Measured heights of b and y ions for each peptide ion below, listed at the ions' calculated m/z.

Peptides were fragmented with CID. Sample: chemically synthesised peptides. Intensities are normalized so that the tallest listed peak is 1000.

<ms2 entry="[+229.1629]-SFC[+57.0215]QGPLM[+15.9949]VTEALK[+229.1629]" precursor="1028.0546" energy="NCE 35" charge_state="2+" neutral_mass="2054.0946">
<peaks>
<p productMz="317.20" abundance="80" annotation="b1"/>
<p productMz="376.28" abundance="670" annotation="y1"/>
<p productMz="464.27" abundance="250" annotation="b2"/>
<p productMz="489.36" abundance="410" annotation="y2"/>
<p productMz="560.40" abundance="790" annotation="y3"/>
<p productMz="575.34" abundance="10" annotation="y8^2+"/>
<p productMz="623.87" abundance="40" annotation="y9^2+"/>
<p productMz="624.30" abundance="410" annotation="b3"/>
<p productMz="689.44" abundance="330" annotation="y4"/>
<p productMz="716.41" abundance="40" annotation="y11^2+"/>
<p productMz="752.36" abundance="1000" annotation="b4"/>
<p productMz="790.49" abundance="760" annotation="y5"/>
<p productMz="796.42" abundance="20" annotation="y12^2+"/>
<p productMz="809.38" abundance="780" annotation="b5"/>
<p productMz="869.96" abundance="70" annotation="y13^2+"/>
<p productMz="889.56" abundance="570" annotation="y6"/>
<p productMz="906.43" abundance="50" annotation="b6"/>
<p productMz="1036.59" abundance="60" annotation="y7"/>
<p productMz="1149.68" abundance="30" annotation="y8"/>
<p productMz="1166.55" abundance="320" annotation="b8"/>
<p productMz="1246.73" abundance="300" annotation="y9"/>
<p productMz="1265.62" abundance="250" annotation="b9"/>
<p productMz="1303.75" abundance="570" annotation="y10"/>
<p productMz="1366.67" abundance="120" annotation="b10"/>
<p productMz="1431.81" abundance="400" annotation="y11"/>
<p productMz="1495.71" abundance="290" annotation="b11"/>
<p productMz="1566.75" abundance="190" annotation="b12"/>
<p productMz="1591.84" abundance="140" annotation="y12"/>
<p productMz="1679.83" abundance="330" annotation="b13"/>
<p productMz="1738.91" abundance="70" annotation="y13"/>
</peaks>
</ms2>

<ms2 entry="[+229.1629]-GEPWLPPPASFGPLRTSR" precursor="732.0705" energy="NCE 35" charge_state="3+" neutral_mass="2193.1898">
<peaks>
<p productMz="287.19" abundance="40" annotation="b1"/>
<p productMz="363.20" abundance="30" annotation="y3"/>
<p productMz="393.73" abundance="10" annotation="y7^2+"/>
<p productMz="416.23" abundance="320" annotation="b2"/>
<p productMz="467.27" abundance="20" annotation="y8^2+"/>
<p productMz="510.78" abundance="30" annotation="y9^2+"/>
<p productMz="513.29" abundance="40" annotation="b3"/>
<p productMz="546.30" abundance="20" annotation="y10^2+"/>
<p productMz="594.83" abundance="90" annotation="y11^2+"/>
<p productMz="632.38" abundance="10" annotation="y5"/>
<p productMz="643.35" abundance="180" annotation="y12^2+"/>
<p productMz="691.88" abundance="1000" annotation="y13^2+"/>
<p productMz="699.37" abundance="400" annotation="b4"/>
<p productMz="748.42" abundance="90" annotation="y14^2+"/>
<p productMz="786.46" abundance="40" annotation="y7"/>
<p productMz="812.45" abundance="580" annotation="b5"/>
<p productMz="841.46" abundance="40" annotation="y15^2+"/>
<p productMz="889.99" abundance="970" annotation="y16^2+"/>
<p productMz="909.50" abundance="50" annotation="b6"/>
<p productMz="916.51" abundance="50" annotation="b15^2+"/>
<p productMz="933.53" abundance="30" annotation="y8"/>
<p productMz="954.51" abundance="30" annotation="y17^2+"/>
<p productMz="967.03" abundance="20" annotation="b16^2+"/>
<p productMz="1006.56" abundance="40" annotation="b7"/>
<p productMz="1010.55" abundance="150" annotation="b17^2+"/>
<p productMz="1020.56" abundance="190" annotation="y9"/>
<p productMz="1188.65" abundance="40" annotation="y11"/>
<p productMz="1285.70" abundance="50" annotation="y12"/>
<p productMz="1382.75" abundance="40" annotation="y13"/>
</peaks>
</ms2>

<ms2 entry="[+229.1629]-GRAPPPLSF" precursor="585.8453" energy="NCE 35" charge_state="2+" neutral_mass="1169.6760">
<peaks>
<p productMz="253.12" abundance="148" annotation="y2"/>
<p productMz="287.19" abundance="19" annotation="b1"/>
<p productMz="306.19" abundance="19" annotation="b4^2+"/>
<p productMz="354.72" abundance="296" annotation="b5^2+"/>
<p productMz="403.25" abundance="685" annotation="b6^2+"/>
<p productMz="443.29" abundance="296" annotation="b2"/>
<p productMz="459.79" abundance="704" annotation="b7^2+"/>
<p productMz="463.26" abundance="74" annotation="y4"/>
<p productMz="503.31" abundance="1000" annotation="b8^2+"/>
<p productMz="514.33" abundance="315" annotation="b3"/>
<p productMz="560.31" abundance="259" annotation="y5"/>
<p productMz="611.38" abundance="37" annotation="b4"/>
<p productMz="657.36" abundance="704" annotation="y6"/>
<p productMz="708.44" abundance="19" annotation="b5"/>
<p productMz="728.40" abundance="56" annotation="y7"/>
<p productMz="918.57" abundance="278" annotation="b7"/>
<p productMz="1005.60" abundance="56" annotation="b8"/>
</peaks>
</ms2>

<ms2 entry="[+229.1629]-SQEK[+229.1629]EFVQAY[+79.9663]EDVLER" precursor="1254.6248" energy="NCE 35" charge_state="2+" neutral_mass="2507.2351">
<peaks>
<p productMz="417.25" abundance="70" annotation="y3"/>
<p productMz="445.26" abundance="60" annotation="b2"/>
<p productMz="516.31" abundance="760" annotation="y4"/>
<p productMz="574.30" abundance="260" annotation="b3"/>
<p productMz="631.34" abundance="190" annotation="y5"/>
<p productMz="717.90" abundance="110" annotation="b8^2+"/>
<p productMz="724.83" abundance="30" annotation="y11^2+"/>
<p productMz="753.42" abundance="50" annotation="b9^2+"/>
<p productMz="760.38" abundance="140" annotation="y6"/>
<p productMz="789.35" abundance="40" annotation="y12^2+"/>
<p productMz="874.94" abundance="40" annotation="b10^2+"/>
<p productMz="931.56" abundance="660" annotation="b4"/>
<p productMz="939.46" abundance="120" annotation="b11^2+"/>
<p productMz="967.98" abundance="270" annotation="y13^2+"/>
<p productMz="996.97" abundance="330" annotation="b12^2+"/>
<p productMz="1003.41" abundance="290" annotation="y7"/>
<p productMz="1032.50" abundance="180" annotation="y14^2+"/>
<p productMz="1046.51" abundance="130" annotation="b13^2+"/>
<p productMz="1060.60" abundance="850" annotation="b5"/>
<p productMz="1074.45" abundance="460" annotation="y8"/>
<p productMz="1096.53" abundance="50" annotation="y15^2+"/>
<p productMz="1103.05" abundance="170" annotation="b14^2+"/>
<p productMz="1167.57" abundance="640" annotation="b15^2+"/>
<p productMz="1202.51" abundance="40" annotation="y9"/>
<p productMz="1207.67" abundance="1000" annotation="b6"/>
<p productMz="1301.58" abundance="240" annotation="y10"/>
<p productMz="1306.74" abundance="670" annotation="b7"/>
<p productMz="1434.80" abundance="390" annotation="b8"/>
<p productMz="1448.65" abundance="530" annotation="y11"/>
<p productMz="1505.84" abundance="220" annotation="b9"/>
<p productMz="1577.69" abundance="350" annotation="y12"/>
<p productMz="1748.87" abundance="60" annotation="b10"/>
<p productMz="1877.91" abundance="200" annotation="b11"/>
<p productMz="1934.95" abundance="160" annotation="y13"/>
<p productMz="1992.94" abundance="490" annotation="b12"/>
</peaks>
</ms2>

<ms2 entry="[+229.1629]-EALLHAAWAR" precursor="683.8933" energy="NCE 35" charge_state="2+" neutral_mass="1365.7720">
<peaks>
<p productMz="246.16" abundance="40" annotation="y2"/>
<p productMz="287.66" abundance="10" annotation="y5^2+"/>
<p productMz="356.19" abundance="60" annotation="y6^2+"/>
<p productMz="359.21" abundance="510" annotation="b1"/>
<p productMz="397.24" abundance="410" annotation="b5^2+"/>
<p productMz="412.73" abundance="10" annotation="y7^2+"/>
<p productMz="430.25" abundance="510" annotation="b2"/>
<p productMz="432.24" abundance="620" annotation="y3"/>
<p productMz="468.28" abundance="950" annotation="b7^2+"/>
<p productMz="469.27" abundance="40" annotation="y8^2+"/>
<p productMz="503.27" abundance="230" annotation="y4"/>
<p productMz="504.79" abundance="70" annotation="y9^2+"/>
<p productMz="543.33" abundance="830" annotation="b3"/>
<p productMz="561.32" abundance="230" annotation="b8^2+"/>
<p productMz="574.31" abundance="440" annotation="y5"/>
<p productMz="596.84" abundance="630" annotation="b9^2+"/>
<p productMz="656.42" abundance="1000" annotation="b4"/>
<p productMz="711.37" abundance="830" annotation="y6"/>
<p productMz="793.48" abundance="420" annotation="b5"/>
<p productMz="824.45" abundance="670" annotation="y7"/>
<p productMz="864.51" abundance="310" annotation="b6"/>
<p productMz="935.55" abundance="340" annotation="b7"/>
<p productMz="937.54" abundance="410" annotation="y8"/>
<p productMz="1008.57" abundance="770" annotation="y9"/>
<p productMz="1121.63" abundance="120" annotation="b8"/>
<p productMz="1192.67" abundance="240" annotation="b9"/>
</peaks>
</ms2>

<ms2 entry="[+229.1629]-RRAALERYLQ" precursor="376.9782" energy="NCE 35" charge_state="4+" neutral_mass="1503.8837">
<peaks>
<p productMz="147.08" abundance="50" annotation="y1"/>
<p productMz="181.46" abundance="10" annotation="b2^3+"/>
<p productMz="205.14" abundance="10" annotation="b3^3+"/>
<p productMz="228.82" abundance="20" annotation="b4^3+"/>
<p productMz="266.52" abundance="10" annotation="b5^3+"/>
<p productMz="271.69" abundance="60" annotation="b2^2+"/>
<p productMz="309.53" abundance="50" annotation="b6^3+"/>
<p productMz="342.73" abundance="10" annotation="b4^2+"/>
<p productMz="361.56" abundance="330" annotation="b7^3+"/>
<p productMz="415.92" abundance="310" annotation="b8^3+"/>
<p productMz="453.61" abundance="1000" annotation="b9^3+"/>
<p productMz="463.79" abundance="20" annotation="b6^2+"/>
<p productMz="482.27" abundance="10" annotation="y8^2+"/>
<p productMz="542.37" abundance="10" annotation="b2"/>
</peaks>
</ms2>

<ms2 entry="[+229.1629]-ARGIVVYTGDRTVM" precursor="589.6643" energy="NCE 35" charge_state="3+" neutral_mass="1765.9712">
<peaks>
<p productMz="229.16" abundance="59" annotation="b2^2+"/>
<p productMz="249.13" abundance="29" annotation="y2"/>
<p productMz="257.67" abundance="44" annotation="b3^2+"/>
<p productMz="301.21" abundance="29" annotation="b1"/>
<p productMz="314.21" abundance="44" annotation="b4^2+"/>
<p productMz="350.17" abundance="294" annotation="y3"/>
<p productMz="363.74" abundance="206" annotation="b5^2+"/>
<p productMz="413.28" abundance="353" annotation="b6^2+"/>
<p productMz="457.31" abundance="29" annotation="b2"/>
<p productMz="471.72" abundance="59" annotation="y8^2+"/>
<p productMz="494.81" abundance="485" annotation="b7^2+"/>
<p productMz="506.28" abundance="412" annotation="y4"/>
<p productMz="514.33" abundance="59" annotation="b3"/>
<p productMz="545.33" abundance="206" annotation="b8^2+"/>
<p productMz="570.79" abundance="147" annotation="y10^2+"/>
<p productMz="573.85" abundance="162" annotation="b9^2+"/>
<p productMz="621.30" abundance="59" annotation="y5"/>
<p productMz="627.41" abundance="44" annotation="b4"/>
<p productMz="631.36" abundance="1000" annotation="b10^2+"/>
<p productMz="678.32" abundance="427" annotation="y6"/>
<p productMz="709.41" abundance="279" annotation="b11^2+"/>
<p productMz="726.48" abundance="177" annotation="b5"/>
<p productMz="733.89" abundance="44" annotation="y13^2+"/>
<p productMz="759.93" abundance="29" annotation="b12^2+"/>
<p productMz="779.37" abundance="529" annotation="y7"/>
<p productMz="809.47" abundance="177" annotation="b13^2+"/>
<p productMz="825.55" abundance="177" annotation="b6"/>
<p productMz="942.43" abundance="382" annotation="y8"/>
<p productMz="988.61" abundance="29" annotation="b7"/>
<p productMz="1041.50" abundance="103" annotation="y9"/>
<p productMz="1140.57" abundance="29" annotation="y10"/>
<p productMz="1310.68" abundance="29" annotation="y12"/>
</peaks>
</ms2>

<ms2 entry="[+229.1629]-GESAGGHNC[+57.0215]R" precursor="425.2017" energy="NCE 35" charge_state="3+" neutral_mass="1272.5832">
<peaks>
<p productMz="175.12" abundance="100" annotation="y1"/>
<p productMz="287.19" abundance="70" annotation="b1"/>
<p productMz="293.63" abundance="980" annotation="y4^2+"/>
<p productMz="322.14" abundance="350" annotation="y5^2+"/>
<p productMz="335.15" abundance="240" annotation="y2"/>
<p productMz="350.65" abundance="770" annotation="y6^2+"/>
<p productMz="386.17" abundance="240" annotation="y7^2+"/>
<p productMz="413.21" abundance="530" annotation="b7^2+"/>
<p productMz="449.19" abundance="1000" annotation="y3"/>
<p productMz="470.23" abundance="190" annotation="b8^2+"/>
<p productMz="494.21" abundance="10" annotation="y9^2+"/>
<p productMz="503.27" abundance="330" annotation="b3"/>
<p productMz="550.24" abundance="60" annotation="b9^2+"/>
<p productMz="574.30" abundance="310" annotation="b4"/>
<p productMz="586.25" abundance="220" annotation="y4"/>
<p productMz="631.32" abundance="210" annotation="b5"/>
<p productMz="643.27" abundance="110" annotation="y5"/>
<p productMz="688.35" abundance="470" annotation="b6"/>
<p productMz="700.29" abundance="160" annotation="y6"/>
<p productMz="771.33" abundance="20" annotation="y7"/>
<p productMz="825.41" abundance="10" annotation="b7"/>
</peaks>
</ms2>